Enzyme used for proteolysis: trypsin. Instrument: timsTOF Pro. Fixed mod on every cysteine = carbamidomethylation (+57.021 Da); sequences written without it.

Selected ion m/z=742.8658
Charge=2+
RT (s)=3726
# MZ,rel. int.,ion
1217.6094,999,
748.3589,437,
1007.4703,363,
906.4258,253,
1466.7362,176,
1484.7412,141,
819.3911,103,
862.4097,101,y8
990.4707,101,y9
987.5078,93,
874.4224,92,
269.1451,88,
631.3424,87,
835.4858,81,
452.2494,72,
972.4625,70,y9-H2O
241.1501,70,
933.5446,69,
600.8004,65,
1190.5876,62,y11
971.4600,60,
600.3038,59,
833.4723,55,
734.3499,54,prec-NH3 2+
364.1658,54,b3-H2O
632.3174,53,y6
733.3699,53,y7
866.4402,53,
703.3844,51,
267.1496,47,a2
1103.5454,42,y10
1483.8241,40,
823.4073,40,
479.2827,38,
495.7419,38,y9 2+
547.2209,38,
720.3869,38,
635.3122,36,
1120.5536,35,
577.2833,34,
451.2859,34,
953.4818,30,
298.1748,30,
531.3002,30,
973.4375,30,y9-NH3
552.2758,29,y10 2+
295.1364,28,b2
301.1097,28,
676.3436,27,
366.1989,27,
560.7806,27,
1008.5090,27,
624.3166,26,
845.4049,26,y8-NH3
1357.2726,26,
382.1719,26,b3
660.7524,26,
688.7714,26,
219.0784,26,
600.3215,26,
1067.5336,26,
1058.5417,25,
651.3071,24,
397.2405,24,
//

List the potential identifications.
FFSLQETGEIDAK
ID confidence: 0.99
Other candidates: n/a

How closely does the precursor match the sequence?
Referenced to the computed m/z of 742.8670, the error is -1.6 ppm.

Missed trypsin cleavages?
Zero missed sites.

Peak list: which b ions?
b2 and b3.